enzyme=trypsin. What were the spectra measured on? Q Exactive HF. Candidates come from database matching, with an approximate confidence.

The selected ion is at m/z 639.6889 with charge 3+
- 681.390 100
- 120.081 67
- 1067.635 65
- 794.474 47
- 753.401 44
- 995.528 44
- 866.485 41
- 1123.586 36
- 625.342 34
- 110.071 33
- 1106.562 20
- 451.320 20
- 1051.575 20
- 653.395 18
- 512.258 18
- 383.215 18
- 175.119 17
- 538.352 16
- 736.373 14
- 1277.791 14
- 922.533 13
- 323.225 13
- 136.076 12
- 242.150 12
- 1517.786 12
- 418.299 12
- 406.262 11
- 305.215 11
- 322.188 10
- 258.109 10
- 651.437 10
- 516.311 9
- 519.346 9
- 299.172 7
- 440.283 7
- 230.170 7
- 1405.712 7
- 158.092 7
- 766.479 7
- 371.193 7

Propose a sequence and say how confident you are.
[+304.2071]-TQFLQELQLEHAR
Est. probability: 99%
Competing matches: -

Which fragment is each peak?
imm H = 110.071; imm F = 120.081; y1-NH3 = 158.092; y1 = 175.119; int(LQ) = 242.150; int(QE) = 258.109; whole tag = 305.215; int(LQE) = 371.193; y3 = 383.215; b1 = 406.262; y4 = 512.258; b2-H2O = 516.311; y5 = 625.342; a3 = 653.395; b3 = 681.390; y6-NH3 = 736.373; y6 = 753.401; a4 = 766.479; b4 = 794.474; y7 = 866.485; b5 = 922.533; y8 = 995.528; b6 = 1051.575; y9-NH3 = 1106.562; y9 = 1123.586

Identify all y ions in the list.
y1, y3, y4, y5, y6, y7, y8 and y9.

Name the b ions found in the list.
b1, b3, b4, b5 and b6.